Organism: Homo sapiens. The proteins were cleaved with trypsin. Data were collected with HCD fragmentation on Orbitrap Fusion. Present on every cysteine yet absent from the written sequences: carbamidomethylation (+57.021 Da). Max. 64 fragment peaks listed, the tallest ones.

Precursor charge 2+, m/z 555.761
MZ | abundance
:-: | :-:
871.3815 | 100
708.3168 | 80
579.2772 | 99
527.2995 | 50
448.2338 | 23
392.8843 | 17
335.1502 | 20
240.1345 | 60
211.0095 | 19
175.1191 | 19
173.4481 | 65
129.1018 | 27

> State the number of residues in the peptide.
Residues: 8.

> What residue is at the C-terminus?
Arginine [R].

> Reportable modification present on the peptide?
Yes, it carries cyclisation to pyroglutamate on the N-terminus.

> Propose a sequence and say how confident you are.
[Gln->pyro-Glu]-QKYEMLCR (90%)

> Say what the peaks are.
mz,ion
871.3815,y6
579.2772,y4
708.3168,y5
240.1345,b2
448.2338,y3
335.1502,y2
175.1191,y1

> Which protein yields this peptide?
Prolyl 4-hydroxylase subunit alpha-1 (P4HA1, P13674), residues 287 to 294.

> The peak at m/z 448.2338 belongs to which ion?
The peak at m/z 448.2338 is assigned to y3, which represents the last 3 residues (LCR), charge 1+.

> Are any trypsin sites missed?
1 altogether: after K2.